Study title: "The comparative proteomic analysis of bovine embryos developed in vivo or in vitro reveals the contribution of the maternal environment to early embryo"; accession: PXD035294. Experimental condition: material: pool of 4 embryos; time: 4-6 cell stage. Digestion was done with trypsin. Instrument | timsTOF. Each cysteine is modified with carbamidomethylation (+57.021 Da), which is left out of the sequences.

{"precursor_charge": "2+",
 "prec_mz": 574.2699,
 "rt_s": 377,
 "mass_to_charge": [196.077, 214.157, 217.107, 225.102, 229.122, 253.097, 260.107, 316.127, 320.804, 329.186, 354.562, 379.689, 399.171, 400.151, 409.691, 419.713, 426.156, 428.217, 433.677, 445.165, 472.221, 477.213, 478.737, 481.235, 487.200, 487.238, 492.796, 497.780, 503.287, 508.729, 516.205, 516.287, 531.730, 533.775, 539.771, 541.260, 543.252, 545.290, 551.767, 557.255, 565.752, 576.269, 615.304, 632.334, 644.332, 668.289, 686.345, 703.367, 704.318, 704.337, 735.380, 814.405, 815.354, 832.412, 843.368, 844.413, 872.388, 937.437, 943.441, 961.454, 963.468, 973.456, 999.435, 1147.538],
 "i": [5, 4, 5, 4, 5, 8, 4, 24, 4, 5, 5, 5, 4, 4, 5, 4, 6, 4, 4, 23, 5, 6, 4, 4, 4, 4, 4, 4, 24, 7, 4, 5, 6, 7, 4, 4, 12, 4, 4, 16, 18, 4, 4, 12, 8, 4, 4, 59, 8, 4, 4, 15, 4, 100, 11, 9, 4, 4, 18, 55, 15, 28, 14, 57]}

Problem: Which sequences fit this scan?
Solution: WEEAEAREK, 99%

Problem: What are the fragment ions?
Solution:
832.412	y7
703.367	y6
1147.538	prec
961.454	y8
503.287	y4
316.127	b2
445.165	b3
943.441	y8-H2O
565.752	prec-NH3++
814.405	y7-H2O
632.334	y5
472.221	y8-H2O++
481.235	y8++
516.205	b4
686.345	y6-NH3
615.304	y5-NH3
872.388	b7

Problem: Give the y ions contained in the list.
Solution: y4, y5, y6, y7 and y8.